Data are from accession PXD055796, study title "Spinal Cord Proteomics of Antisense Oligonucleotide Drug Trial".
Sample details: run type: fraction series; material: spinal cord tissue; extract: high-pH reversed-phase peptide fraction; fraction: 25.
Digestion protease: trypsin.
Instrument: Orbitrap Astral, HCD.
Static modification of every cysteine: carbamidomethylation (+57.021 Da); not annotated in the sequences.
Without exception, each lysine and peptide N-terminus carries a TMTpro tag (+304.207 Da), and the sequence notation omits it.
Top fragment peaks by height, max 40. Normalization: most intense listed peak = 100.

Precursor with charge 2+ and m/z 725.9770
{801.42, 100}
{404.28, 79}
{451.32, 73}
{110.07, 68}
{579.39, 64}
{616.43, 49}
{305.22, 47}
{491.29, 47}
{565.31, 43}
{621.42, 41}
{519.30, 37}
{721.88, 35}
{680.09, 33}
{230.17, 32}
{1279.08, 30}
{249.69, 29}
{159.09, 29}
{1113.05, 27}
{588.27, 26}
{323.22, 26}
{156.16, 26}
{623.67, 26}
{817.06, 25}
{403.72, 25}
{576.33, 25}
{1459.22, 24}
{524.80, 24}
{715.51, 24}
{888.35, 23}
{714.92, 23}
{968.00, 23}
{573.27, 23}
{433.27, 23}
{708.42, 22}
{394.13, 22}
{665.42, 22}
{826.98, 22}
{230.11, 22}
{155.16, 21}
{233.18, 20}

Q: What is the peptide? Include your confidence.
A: VVLVAVDK (0.95)

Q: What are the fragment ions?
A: y_1 +K at 451.32, y_3 +VD at 665.42, b_1 +V at 404.28, b_3 +VL at 616.43, b_4 +V at 715.51

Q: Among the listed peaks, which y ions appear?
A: y1 and y3.

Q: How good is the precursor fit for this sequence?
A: The theoretical value, m/z 725.9781, yields a relative error of -1.5 ppm.

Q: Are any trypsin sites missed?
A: Zero missed sites.